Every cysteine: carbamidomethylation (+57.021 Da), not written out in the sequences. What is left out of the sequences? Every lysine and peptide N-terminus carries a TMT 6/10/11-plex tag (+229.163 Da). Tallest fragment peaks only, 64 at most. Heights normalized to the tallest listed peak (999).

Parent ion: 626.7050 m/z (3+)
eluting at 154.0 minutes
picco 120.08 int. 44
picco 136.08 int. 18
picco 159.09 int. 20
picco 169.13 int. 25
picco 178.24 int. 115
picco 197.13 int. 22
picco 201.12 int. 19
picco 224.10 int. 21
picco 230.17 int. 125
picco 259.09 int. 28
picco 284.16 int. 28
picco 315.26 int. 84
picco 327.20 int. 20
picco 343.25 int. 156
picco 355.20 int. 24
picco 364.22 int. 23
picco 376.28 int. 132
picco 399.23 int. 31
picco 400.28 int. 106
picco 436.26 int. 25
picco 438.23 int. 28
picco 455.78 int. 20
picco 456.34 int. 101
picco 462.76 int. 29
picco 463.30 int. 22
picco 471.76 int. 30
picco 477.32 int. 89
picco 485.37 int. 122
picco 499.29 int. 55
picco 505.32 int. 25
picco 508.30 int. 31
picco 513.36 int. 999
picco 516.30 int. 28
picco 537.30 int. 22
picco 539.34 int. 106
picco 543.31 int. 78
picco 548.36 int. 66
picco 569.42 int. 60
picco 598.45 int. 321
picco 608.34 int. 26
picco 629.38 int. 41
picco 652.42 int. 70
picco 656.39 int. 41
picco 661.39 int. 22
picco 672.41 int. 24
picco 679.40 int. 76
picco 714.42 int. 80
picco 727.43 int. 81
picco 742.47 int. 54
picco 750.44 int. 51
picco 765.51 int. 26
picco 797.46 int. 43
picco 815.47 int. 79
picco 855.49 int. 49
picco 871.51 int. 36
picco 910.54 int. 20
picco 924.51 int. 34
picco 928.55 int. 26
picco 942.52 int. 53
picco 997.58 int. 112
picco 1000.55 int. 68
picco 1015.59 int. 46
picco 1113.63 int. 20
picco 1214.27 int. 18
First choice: LIEETISIAMATK (prob. 0.99)
Mods: only the fixed ones
Cleavages seen: 11 of 12
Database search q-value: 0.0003
Protein match: Golgi SNAP receptor complex member 1 (GOSR1, A0ABI8A7X1)
Residues: 184-196
Species: Felis catus
Peak labels:
picco 120.08 int. 44 (?)
picco 136.08 int. 18 (?)
picco 159.09 int. 20 (?)
picco 169.13 int. 25 (?)
picco 178.24 int. 115 (?)
picco 197.13 int. 22 (?)
picco 201.12 int. 19 (?)
picco 224.10 int. 21 (?)
picco 230.17 int. 125 (intact tag)
picco 259.09 int. 28 (?)
picco 284.16 int. 28 (?)
picco 315.26 int. 84 (a1)
picco 327.20 int. 20 (?)
picco 343.25 int. 156 (b1)
picco 355.20 int. 24 (?)
picco 364.22 int. 23 (?)
picco 376.28 int. 132 (y1)
picco 399.23 int. 31 (?)
picco 400.28 int. 106 (?)
picco 436.26 int. 25 (?)
picco 438.23 int. 28 (?)
picco 455.78 int. 20 (?)
picco 456.34 int. 101 (b2)
picco 462.76 int. 29 (?)
picco 463.30 int. 22 (?)
picco 471.76 int. 30 (?)
picco 477.32 int. 89 (y2)
picco 485.37 int. 122 (?)
picco 499.29 int. 55 (?)
picco 505.32 int. 25 (?)
picco 508.30 int. 31 (?)
picco 513.36 int. 999 (?)
picco 516.30 int. 28 (?)
picco 537.30 int. 22 (?)
picco 539.34 int. 106 (?)
picco 543.31 int. 78 (?)
picco 548.36 int. 66 (y3)
picco 569.42 int. 60 (?)
picco 598.45 int. 321 (?)
picco 608.34 int. 26 (?)
picco 629.38 int. 41 (?)
picco 652.42 int. 70 (?)
picco 656.39 int. 41 (?)
picco 661.39 int. 22 (y4-H2O)
picco 672.41 int. 24 (?)
picco 679.40 int. 76 (y4)
picco 714.42 int. 80 (b4)
picco 727.43 int. 81 (?)
picco 742.47 int. 54 (?)
picco 750.44 int. 51 (y5)
picco 765.51 int. 26 (?)
picco 797.46 int. 43 (b5-H2O)
picco 815.47 int. 79 (b5)
picco 855.49 int. 49 (?)
picco 871.51 int. 36 (?)
picco 910.54 int. 20 (b6-H2O)
picco 924.51 int. 34 (?)
picco 928.55 int. 26 (b6)
picco 942.52 int. 53 (?)
picco 997.58 int. 112 (b7-H2O)
picco 1000.55 int. 68 (?)
picco 1015.59 int. 46 (b7)
picco 1113.63 int. 20 (?)
picco 1214.27 int. 18 (?)

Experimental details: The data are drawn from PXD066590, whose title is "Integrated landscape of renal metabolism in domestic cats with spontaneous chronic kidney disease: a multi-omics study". The sample was prepared from Felis catus. Experimental condition: material: kidney medulla. The digesting enzyme was trypsin. MS instrument: Orbitrap Fusion Lumos.